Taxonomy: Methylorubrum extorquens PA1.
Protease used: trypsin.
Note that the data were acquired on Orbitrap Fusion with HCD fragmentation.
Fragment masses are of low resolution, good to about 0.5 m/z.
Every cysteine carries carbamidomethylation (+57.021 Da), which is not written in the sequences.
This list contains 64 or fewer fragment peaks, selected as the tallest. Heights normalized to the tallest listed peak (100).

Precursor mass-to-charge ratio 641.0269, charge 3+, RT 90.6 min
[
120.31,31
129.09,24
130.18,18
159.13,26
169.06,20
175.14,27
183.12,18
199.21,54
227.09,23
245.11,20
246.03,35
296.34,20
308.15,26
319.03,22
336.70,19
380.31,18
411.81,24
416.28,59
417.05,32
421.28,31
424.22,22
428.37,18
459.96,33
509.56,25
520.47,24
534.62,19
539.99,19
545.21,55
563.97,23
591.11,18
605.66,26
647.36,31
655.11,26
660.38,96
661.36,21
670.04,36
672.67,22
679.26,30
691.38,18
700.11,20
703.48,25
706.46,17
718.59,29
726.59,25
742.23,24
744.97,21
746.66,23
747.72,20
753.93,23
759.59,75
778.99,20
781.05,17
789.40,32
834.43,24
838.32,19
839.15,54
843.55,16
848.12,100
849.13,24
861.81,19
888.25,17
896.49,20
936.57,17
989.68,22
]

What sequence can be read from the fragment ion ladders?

Precursor (3+) at m/z 641.0269: neutral mass 1920.059 Da.

y series, reading in from the C-terminus, initial value water plus a proton (19.018):
y1 175.14: +156.12 = R
y2 246.03: +70.89 = A
y4 416.28: +170.25 = tentatively A + V, or G + L/I, order unknown
y5 545.21: +128.93 = E
y6 660.38: +115.17 = D
y7 759.59: +99.21 = V
y8 888.25: +128.66 = E
y9 989.68: +101.43 = T
Subtracting the last y ion from MH+: 931.39 = an open gap

We read the b series from the N-terminus, starting from a proton (1.007):
b2 227.09: +226.08 = tentatively E + P, or L/I + L/I, order unknown
b4 421.28: +194.19 = tentatively G + H, or P + P, order unknown
b6 647.36: +226.08 = tentatively E + P, or L/I + L/I, order unknown
b7 746.66: +99.30 = V

Between the cleavages of b 746.66 and y 989.68, by the precursor mass: 185.73 = tentatively W, or A + D, or E + G, or S + V, order unknown

These steps get as far as [226.08 Da][194.19 Da][226.08 Da]V[185.73 Da]TEVDE[170.25 Da]AR, leaving the gaps open.

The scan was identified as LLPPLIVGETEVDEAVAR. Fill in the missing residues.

Gap 226.08 -> LL (226.168)
Gap 194.19 -> PP (194.106)
Gap 226.08 -> LI (226.168)
Gap 185.73 -> GE (186.064)
Gap 170.25 -> AV (170.106)
The whole peptide comes to 1920.057 Da, against 1920.059 measured.

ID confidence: 0.99
Annotated peaks:
- y1 +R, 175.14
- y2 +A, 246.03
- y4 +AV, 416.28
- y5 +E, 545.21
- y6 +D, 660.38
- y7 +V, 759.59
- y7++, 380.31
- y8 +E, 888.25
- y9 +T, 989.68
- y16++, 848.12
- b2 +LL, 227.09
- b4 +PP, 421.28
- b6 +LI, 647.36
- b7 +V, 746.66
- b15++, 789.40
- a2, 199.21
- a3, 296.34
- y6 13C, 661.36